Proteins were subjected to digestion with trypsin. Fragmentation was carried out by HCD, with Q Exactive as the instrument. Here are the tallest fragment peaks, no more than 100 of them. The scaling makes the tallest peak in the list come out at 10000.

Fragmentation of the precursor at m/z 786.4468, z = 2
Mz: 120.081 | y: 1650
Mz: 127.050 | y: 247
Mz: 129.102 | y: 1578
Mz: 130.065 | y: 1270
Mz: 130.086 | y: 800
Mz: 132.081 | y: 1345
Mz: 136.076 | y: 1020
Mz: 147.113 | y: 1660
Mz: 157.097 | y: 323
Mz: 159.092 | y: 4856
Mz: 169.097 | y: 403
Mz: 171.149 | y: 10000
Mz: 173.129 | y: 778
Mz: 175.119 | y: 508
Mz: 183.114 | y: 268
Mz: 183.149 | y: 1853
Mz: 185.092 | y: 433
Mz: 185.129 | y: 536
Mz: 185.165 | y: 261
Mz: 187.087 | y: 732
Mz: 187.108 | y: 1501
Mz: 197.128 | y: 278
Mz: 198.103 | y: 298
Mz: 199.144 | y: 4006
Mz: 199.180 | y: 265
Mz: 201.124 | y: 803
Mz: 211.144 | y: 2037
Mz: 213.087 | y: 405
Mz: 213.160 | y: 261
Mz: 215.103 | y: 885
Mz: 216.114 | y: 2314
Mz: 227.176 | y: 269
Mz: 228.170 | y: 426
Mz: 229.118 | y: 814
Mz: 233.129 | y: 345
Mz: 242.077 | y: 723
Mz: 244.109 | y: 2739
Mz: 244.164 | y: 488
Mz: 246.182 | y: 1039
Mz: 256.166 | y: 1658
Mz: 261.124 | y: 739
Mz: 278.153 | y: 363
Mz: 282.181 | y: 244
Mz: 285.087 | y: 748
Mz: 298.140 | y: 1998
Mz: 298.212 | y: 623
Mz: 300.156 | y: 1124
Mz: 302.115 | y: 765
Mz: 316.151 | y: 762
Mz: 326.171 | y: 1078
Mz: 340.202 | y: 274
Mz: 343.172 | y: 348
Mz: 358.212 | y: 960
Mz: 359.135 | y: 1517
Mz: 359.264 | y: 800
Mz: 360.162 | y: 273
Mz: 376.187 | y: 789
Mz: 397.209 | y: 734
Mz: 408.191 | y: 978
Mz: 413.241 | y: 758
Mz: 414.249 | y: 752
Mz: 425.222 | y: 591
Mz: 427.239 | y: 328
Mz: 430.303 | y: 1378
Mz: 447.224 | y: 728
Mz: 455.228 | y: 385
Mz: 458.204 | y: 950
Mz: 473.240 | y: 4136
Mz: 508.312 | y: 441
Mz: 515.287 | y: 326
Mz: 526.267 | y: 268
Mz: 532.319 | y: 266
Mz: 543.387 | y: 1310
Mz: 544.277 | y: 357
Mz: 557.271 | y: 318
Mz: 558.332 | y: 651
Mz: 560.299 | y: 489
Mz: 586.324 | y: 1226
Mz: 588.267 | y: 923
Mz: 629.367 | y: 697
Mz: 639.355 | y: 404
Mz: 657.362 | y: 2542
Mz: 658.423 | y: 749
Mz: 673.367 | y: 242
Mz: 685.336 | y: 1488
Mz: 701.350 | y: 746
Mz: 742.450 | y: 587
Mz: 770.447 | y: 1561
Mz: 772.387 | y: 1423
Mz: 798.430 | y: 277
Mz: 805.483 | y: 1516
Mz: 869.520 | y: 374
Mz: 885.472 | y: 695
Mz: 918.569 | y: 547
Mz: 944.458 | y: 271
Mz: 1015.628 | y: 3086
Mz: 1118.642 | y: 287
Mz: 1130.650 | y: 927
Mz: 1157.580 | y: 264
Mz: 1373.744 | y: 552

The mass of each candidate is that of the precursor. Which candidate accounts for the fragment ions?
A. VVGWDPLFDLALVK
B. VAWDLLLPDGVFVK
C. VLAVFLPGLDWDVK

Best fit: A
How many b and y ions match? 15 for A, 2 for B and 3 for C.

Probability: 99%
Peak assignments: y1 = 147.113, y2 = 246.182, y3 = 359.264, y4 = 430.303, y5 = 543.387, y6 = 658.423, y7 = 805.483, y8 = 918.569, y9 = 1015.628, y9(2+) = 508.312, y10 = 1130.650, y12 = 1373.744, b2 = 199.144, b3 = 256.166, b5 = 557.271, y1-H2O = 129.102, y1-NH3 = 130.086, a2 = 171.149, a3 = 228.170, int. LAL = 298.212, int. DLA = 300.156, int. DPL = 326.171, int. PLF = 358.212, int. GWD = 359.135, int. LFD = 376.187, int. DLAL = 413.241, int. FDLA = 447.224, int. VGWD = 458.204, int. DPLF = 473.240, int. PLFDL = 586.324, int. PLFDLA = 657.362, immonium F = 120.081, immonium W = 159.092